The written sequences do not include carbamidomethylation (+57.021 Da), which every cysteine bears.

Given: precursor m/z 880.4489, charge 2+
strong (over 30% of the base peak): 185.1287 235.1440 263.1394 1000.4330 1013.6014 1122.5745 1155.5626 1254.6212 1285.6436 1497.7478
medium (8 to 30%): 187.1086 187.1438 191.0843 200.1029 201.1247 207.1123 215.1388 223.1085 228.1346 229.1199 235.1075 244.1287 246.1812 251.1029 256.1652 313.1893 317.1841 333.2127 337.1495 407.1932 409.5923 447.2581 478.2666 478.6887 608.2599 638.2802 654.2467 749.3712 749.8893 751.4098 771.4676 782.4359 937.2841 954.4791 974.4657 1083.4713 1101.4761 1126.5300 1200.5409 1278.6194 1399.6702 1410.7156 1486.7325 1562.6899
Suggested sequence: VYSGVVNSGDTVLNSVK + a sodium ion in place of a proton (+21.982 Da) (site open)
Est. probability: 90%
Alternatives: -
Neutral mass: 1758.883 Da
Ion assignments:
* 187.1086 = int(SV)
* 201.1247 = int(TV)
* 223.1085 = int(YS-CO)
* 228.1346 = int(LN)
* 235.1440 = a2
* 244.1287 = int(SGV)
* 246.1812 = y2
* 251.1029 = int(YS)
* 256.1652 = int(GVV)
* 263.1394 = b2
* 333.2127 = y3
* 407.1932 = b4
* 447.2581 = y4
* 749.3712 = y15++
* 954.4791 = y9
* 1000.4330 = b10
* 1083.4713 = b11-H2O
* 1101.4761 = b11
* 1155.5626 = y11
* 1200.5409 = b12
* 1254.6212 = y12
* 1410.7156 = y14
* 1497.7478 = y15

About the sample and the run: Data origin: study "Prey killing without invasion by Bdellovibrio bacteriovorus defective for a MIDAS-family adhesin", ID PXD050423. Proteomics of empty E. coli prey bdelloplasts left after predation by a Bdellovibrio bacteriovorus mutant lacking the MIDAS adhesin gene bd0875. The aim was to show that predator proteins secreted during failed invasion remain in the dead prey. A single enriched sample was analysed. Sample details: organism: Escherichia coli prey with Bdellovibrio bacteriovorus predator; strain: B. bacteriovorus HD100 Δbd0875 on E. coli S17-1; material: empty bdelloplasts enriched by Percoll gradient; genotype: predator deletion of bd0875 (MIDAS adhesin). The protease here was trypsin. Precursors were fragmented using HCD; instrument: Q Exactive.